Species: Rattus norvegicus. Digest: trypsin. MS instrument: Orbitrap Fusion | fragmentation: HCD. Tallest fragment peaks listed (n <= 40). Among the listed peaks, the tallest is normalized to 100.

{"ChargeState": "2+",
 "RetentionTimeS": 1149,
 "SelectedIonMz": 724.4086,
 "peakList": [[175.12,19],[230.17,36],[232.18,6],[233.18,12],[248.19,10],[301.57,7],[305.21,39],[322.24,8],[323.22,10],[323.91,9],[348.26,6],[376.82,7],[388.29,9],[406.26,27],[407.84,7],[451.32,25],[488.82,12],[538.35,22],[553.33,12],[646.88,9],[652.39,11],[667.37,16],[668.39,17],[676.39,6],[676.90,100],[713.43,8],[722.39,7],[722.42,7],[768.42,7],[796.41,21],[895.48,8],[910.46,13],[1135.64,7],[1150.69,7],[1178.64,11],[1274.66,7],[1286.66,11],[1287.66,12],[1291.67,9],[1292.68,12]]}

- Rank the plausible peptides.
  [TMTpro]-TFNENSK[TMTpro]
Estimated confidence: confident, 99%

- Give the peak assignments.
  451.32 -> y1 +K[TMTpro] | 538.35 -> y2 +S | 652.39 -> y3 +N | 895.48 -> y5 +NE | 406.26 -> b1 +[TMTpro]-T | 553.33 -> b2 +F | 667.37 -> b3 +N | 796.41 -> b4 +E | 910.46 -> b5 +N | 768.42 -> a4 | 305.21 -> cleaved tag